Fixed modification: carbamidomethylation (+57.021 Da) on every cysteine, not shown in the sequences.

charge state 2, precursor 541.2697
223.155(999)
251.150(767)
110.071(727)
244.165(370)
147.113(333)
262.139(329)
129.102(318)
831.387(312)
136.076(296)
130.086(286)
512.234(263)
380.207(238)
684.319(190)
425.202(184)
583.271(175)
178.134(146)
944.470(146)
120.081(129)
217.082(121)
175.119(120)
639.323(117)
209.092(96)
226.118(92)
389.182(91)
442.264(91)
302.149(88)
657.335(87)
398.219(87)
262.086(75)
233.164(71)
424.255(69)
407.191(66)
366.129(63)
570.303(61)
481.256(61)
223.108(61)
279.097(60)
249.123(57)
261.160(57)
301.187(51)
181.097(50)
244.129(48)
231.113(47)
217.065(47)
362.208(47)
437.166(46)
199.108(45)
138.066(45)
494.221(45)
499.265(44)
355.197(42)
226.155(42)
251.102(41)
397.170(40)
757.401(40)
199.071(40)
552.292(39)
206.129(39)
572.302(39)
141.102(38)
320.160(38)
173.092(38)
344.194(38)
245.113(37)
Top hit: HLFTASYDK
Estimated probability: 99%
Modified residues: none; Chemical formula: C50H72N12O15; Backbone bonds with an ion: 8 of 8; Protein match: Leucine-rich repeat and WD repeat-containing protein 1 (LRWD1, Q9UFC0); Species: Homo sapiens; Neutral mass: 1080.525 Da
Fragment ions:
- y1, 147.113
- y2, 262.139
- y3, 425.202
- y4, 512.234
- y5, 583.271
- y6, 684.319
- y7, 831.387
- y8, 944.470
- b2, 251.150
- b3, 398.219
- b4, 499.265
- b5, 570.303
- b6, 657.335
- y1-H2O, 129.102
- y1-NH3, 130.086
- y2-H2O, 244.129
- y2-NH3, 245.113
- y3-H2O, 407.191
- y4-H2O, 494.221
- b3-H2O, 380.207
- b4-H2O, 481.256
- b5-H2O, 552.292
- b6-H2O, 639.323
- a2, 223.155
- int(TA), 173.092
- int(SY-CO), 223.108
- int(FT-H2O), 231.113
- int(LF-CO), 233.164
- int(FT), 249.123
- int(SY), 251.102
- int(LF), 261.160
- int(YD), 279.097
- int(FTA-H2O), 302.149
- int(FTA), 320.160
- int(LFT-H2O), 344.194
- int(LFT), 362.208
- int(SYD), 366.129
- int(ASYD), 437.166
- Imm-H, 110.071
- Imm-F, 120.081
- Imm-Y, 136.076

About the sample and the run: Sample: Homo sapiens. Fragmentation method: HCD.